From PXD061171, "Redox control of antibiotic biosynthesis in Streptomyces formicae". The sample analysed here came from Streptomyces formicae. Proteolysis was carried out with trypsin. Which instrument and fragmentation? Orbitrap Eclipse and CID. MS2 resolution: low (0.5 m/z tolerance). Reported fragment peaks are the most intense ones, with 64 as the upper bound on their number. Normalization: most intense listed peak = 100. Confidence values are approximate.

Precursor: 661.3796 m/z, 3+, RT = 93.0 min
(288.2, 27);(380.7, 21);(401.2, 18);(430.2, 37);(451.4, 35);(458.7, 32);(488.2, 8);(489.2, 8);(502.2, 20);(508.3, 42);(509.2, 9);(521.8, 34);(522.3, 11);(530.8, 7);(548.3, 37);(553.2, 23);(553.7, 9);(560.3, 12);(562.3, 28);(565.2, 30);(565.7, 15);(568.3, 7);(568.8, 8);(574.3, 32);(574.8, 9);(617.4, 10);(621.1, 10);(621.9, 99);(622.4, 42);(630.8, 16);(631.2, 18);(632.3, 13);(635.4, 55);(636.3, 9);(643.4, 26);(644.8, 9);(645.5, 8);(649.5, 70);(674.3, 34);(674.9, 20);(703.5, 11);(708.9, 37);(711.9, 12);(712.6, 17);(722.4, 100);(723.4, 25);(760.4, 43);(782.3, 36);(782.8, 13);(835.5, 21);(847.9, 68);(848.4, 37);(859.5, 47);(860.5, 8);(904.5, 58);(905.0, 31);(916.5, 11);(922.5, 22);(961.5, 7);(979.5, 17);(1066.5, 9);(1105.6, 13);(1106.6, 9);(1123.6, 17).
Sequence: [TMTpro]-VVEAGVGSGSLSSFLLR
Certainty: 99%
Modified residues: a TMTpro tag on the N-terminus | Monoisotopic mass: 1981.1169 Da | Intensity explained: 60% | Observed mass: 1981.117 Da | Order taken from the database: V1-A4
Marked peaks: [(288.2, "y(2)"), (401.2, "y(3)"), (548.3, "y(4)"), (635.4, "y(5)"), (722.4, "y(6)"), (835.5, "y(7)"), (922.5, "y(8)"), (979.5, "y(9)"), (1066.5, "y(10)"), (1123.6, "y(11)"), (562.3, "y(11)++"), (703.5, "b(4)"), (760.4, "b(5)"), (859.5, "b(6)"), (916.5, "b(7)"), (502.2, "b(8)++"), (530.8, "b(9)++"), (574.3, "b(10)++"), (630.8, "b(11)++"), (674.3, "b(12)++"), (847.9, "b(15)++"), (904.5, "b(16)++"), (617.4, "y(5)-H2O"), (961.5, "y(9)-H2O"), (1105.6, "y(11)-H2O"), (521.8, "b(9)-H2O++"), (565.2, "b(10)-H2O++"), (621.9, "b(11)-H2O++"), (708.9, "b(13)-H2O++"), (636.3, "y(5) isotope"), (723.4, "y(6) isotope"), (860.5, "b(6) isotope"), (1106.6, "y(11)-H2O isotope")]